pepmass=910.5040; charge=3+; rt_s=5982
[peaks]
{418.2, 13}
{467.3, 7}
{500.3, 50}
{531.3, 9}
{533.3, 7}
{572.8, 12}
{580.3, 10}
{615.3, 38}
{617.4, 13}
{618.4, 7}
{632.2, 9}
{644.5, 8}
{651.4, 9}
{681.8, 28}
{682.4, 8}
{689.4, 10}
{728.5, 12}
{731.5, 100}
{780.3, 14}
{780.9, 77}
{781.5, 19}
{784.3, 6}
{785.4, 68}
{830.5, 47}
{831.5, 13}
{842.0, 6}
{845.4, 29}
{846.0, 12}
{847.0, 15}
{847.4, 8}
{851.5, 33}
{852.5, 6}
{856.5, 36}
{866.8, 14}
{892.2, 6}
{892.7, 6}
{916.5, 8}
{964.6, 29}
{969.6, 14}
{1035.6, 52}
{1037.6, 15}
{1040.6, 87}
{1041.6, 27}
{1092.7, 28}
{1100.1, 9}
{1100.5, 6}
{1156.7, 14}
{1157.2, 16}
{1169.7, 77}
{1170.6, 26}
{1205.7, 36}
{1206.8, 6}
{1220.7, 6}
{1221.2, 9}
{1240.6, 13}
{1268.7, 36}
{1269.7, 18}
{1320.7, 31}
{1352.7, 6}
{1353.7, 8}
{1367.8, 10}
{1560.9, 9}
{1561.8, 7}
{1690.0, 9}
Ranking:
  [TMTpro]-DVVIVSTSGAEVVEPIGELLGADR, probability 0.99
Modified residues: a TMTpro tag on the N-terminus | Formula: C113[13C]7H202N28[15N]2O41 | Monoisotopic mass: 2728.4819 Da | Mass error: +3.0 ppm | Bonds covered: 12 of 23 | Observed mass: 2728.490 Da
Labelled peaks: 731.5 [b4 or b12++], 1040.6 [y10], 780.9 [b13++], 1169.7 [y11], 830.5 [b5 or y8], 1268.7 [y12], 856.5 [y17++], 1205.7 [a10], 845.4 [b14++], 1041.6 [y10 M+1], 1170.6 [y11 M+1], 1269.7 [y12 M+1], 1156.7 [b20++], 617.4 [b10++], 418.2 [y4], 1367.8 [y13], 1690.0 [b14], 1100.1 [b19++], 1560.9 [b13], 531.3 [y5], 847.4 [y17-H2O++], 644.5 [y6], 1561.8 [b13 M+1], 618.4 [b3], 1220.7 [b22++], 784.3 [y15++]

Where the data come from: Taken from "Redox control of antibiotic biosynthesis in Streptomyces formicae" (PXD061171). The sample derives from Streptomyces formicae. Sample details: material: whole-cell biomass; medium: SFM agar; time: 5 days growth. Enzymatic digestion was performed using trypsin. Instrument: Orbitrap Eclipse (fragmentation by CID). Fragment m/z values are accurate only to about 0.5.